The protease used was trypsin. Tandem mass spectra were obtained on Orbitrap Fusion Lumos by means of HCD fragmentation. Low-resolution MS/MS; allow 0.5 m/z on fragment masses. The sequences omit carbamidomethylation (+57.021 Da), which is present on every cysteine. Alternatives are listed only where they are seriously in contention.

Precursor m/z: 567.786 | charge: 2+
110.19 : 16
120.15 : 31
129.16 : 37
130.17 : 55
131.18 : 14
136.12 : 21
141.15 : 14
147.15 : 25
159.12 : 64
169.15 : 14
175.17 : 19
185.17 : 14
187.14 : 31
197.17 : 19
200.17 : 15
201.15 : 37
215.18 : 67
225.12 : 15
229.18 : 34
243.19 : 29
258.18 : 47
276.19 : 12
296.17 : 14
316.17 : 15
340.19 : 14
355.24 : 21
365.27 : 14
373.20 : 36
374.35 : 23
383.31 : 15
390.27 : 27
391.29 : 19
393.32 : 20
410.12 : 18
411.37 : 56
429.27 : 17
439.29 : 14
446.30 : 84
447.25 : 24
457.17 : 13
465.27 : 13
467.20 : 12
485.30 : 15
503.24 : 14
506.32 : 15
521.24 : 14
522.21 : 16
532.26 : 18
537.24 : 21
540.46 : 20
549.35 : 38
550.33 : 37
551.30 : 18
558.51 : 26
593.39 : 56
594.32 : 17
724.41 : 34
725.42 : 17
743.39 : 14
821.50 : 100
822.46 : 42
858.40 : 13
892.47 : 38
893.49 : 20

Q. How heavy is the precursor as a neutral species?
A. Mass (neutral) 1133.557 Da, computed as (m/z − 1.00728) × 2.

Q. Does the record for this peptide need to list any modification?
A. No, nothing to report.

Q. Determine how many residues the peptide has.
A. 10 residues.

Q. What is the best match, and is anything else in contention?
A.
  EIAPMFPSSR [99%]

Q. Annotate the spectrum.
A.
immonium F 120.15
y1 175.17
a2 215.18
b2-H2O 225.12
b2 243.19
b3-H2O 296.17
a4 383.31
b4-H2O 393.32
b4 or y7 2+ 411.37
y4-NH3 429.27
y4 446.30
y4 M+1 447.25
y5 593.39
y5 M+1 594.32
y6 724.41
y6 M+1 725.42
y7 821.50
y7 M+1 822.46
y8 892.47
y8 M+1 893.49

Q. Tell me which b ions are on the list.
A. b2.

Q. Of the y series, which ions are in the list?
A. y1, y4, y5, y6, y7 and y8.

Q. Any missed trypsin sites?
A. No site was missed.

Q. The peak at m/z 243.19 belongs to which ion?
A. mz=243.19; ion=b2; description=the first 2 residues (EI), charge 1+